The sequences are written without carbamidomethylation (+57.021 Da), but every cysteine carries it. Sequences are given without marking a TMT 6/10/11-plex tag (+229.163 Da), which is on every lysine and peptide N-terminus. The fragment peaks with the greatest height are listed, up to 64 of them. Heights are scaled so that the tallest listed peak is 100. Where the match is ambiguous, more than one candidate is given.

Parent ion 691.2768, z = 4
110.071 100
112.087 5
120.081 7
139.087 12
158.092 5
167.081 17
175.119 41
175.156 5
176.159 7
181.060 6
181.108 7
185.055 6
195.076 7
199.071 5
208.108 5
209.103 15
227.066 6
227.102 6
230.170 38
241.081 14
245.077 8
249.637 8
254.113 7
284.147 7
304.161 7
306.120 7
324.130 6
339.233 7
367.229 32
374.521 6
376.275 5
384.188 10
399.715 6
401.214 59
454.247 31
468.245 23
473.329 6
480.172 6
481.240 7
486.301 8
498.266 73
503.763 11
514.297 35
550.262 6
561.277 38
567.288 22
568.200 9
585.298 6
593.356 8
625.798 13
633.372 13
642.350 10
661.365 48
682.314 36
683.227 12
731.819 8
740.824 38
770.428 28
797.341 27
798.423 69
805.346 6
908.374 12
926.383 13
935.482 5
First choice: HFFHHADEDDEEEDDS(ph)PPER
Reliability: very high, 99%
PTMs: phosphorylation on S16 | Precursor error: +0.4 ppm | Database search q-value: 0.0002 | From protein: Inositol hexakisphosphate and diphosphoinositol-pentakisphosphate kinase 2 (PPIP5K2, O43314) | Species: Homo sapiens | Order taken from the database: E12-S16
Fragment assignments:
110.071 100 immonium H
112.087 5 immonium R-NH3
120.081 7 immonium F
139.087 12 ?
158.092 5 y1-NH3
167.081 17 ?
175.119 41 y1
175.156 5 ?
176.159 7 ?
181.060 6 ?
181.108 7 int. HA-CO
185.055 6 ?
195.076 7 ?
199.071 5 ?
208.108 5 ?
209.103 15 int. HA
227.066 6 int. DE-H2O
227.102 6 int. PE
230.170 38 cleaved tag
241.081 14 ?
245.077 8 int. DE
249.637 8 y4(2+)
254.113 7 ?
284.147 7 y5-H3PO4(2+)
304.161 7 y2
306.120 7 ?
324.130 6 y5-H2O(2+)
339.233 7 a1
367.229 32 b1
374.521 6 b7(3+)
376.275 5 ?
384.188 10 y3-NH3
399.715 6 b4(2+)
401.214 59 y3
454.247 31 ?
468.245 23 b5(2+)
473.329 6 ?
480.172 6 ?
481.240 7 y4-NH3
486.301 8 a2
498.266 73 y4
503.763 11 b6(2+)
514.297 35 b2
550.262 6 ?
561.277 38 b7(2+)
567.288 22 y5-H3PO4
568.200 9 y9-H2O(2+)
585.298 6 ?
593.356 8 ?
625.798 13 b8(2+)
633.372 13 a3
642.350 10 ?
661.365 48 b3
682.314 36 y6-H3PO4
683.227 12 ?
731.819 8 b10-H2O(2+)
740.824 38 b10(2+)
770.428 28 a4
797.341 27 y7-H3PO4
798.423 69 b4
805.346 6 b11(2+)
908.374 12 ?
926.383 13 y8-H3PO4
935.482 5 b5

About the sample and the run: Organism(s): Homo sapiens. The sample: material: biliary tract cancer cells; strain: KKU-100; time: 30 min; extract: Fe(III)-IMAC phosphopeptide enrichment. Enzyme used for proteolysis: trypsin. Data acquired on Q Exactive.